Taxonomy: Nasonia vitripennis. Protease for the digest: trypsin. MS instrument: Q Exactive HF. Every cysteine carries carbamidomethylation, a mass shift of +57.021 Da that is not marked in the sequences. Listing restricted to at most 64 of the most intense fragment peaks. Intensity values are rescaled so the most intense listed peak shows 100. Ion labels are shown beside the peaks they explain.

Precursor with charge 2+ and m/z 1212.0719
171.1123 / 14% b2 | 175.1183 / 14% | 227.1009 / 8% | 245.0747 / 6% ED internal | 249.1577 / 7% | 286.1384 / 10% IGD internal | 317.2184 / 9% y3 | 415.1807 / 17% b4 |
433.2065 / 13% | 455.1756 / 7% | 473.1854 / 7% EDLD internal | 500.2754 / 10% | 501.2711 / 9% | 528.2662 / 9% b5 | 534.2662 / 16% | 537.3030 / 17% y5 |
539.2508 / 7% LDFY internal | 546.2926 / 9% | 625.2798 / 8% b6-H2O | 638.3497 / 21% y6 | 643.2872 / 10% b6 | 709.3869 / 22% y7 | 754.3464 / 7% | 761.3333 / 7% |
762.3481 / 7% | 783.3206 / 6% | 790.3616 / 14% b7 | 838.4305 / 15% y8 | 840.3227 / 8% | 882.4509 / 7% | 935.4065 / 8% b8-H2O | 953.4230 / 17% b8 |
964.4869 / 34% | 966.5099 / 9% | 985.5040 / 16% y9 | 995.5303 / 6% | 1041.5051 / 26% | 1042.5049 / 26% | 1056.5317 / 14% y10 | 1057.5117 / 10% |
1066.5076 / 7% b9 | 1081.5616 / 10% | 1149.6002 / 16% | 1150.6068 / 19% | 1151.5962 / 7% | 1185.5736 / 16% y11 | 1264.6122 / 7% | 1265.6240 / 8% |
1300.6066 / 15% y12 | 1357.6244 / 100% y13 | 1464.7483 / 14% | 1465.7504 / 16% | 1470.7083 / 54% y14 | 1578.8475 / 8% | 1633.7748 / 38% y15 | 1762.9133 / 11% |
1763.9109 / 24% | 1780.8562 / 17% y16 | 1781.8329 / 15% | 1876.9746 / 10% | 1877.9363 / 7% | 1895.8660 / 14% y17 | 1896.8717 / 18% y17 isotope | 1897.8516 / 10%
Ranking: {"GIEDLDFYIGDEAFEATGYAVK": 0.99}
PTMs: none | Formula: C111H159N23O38 | Error: +3.1 ppm | Bonds covered: 16 of 21 | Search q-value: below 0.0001 | Species: Nasonia vitripennis | Observed mass: 2422.129 Da | Stretches of unproven order: G1-I2, E3-D4, G18-Y19, A20-K22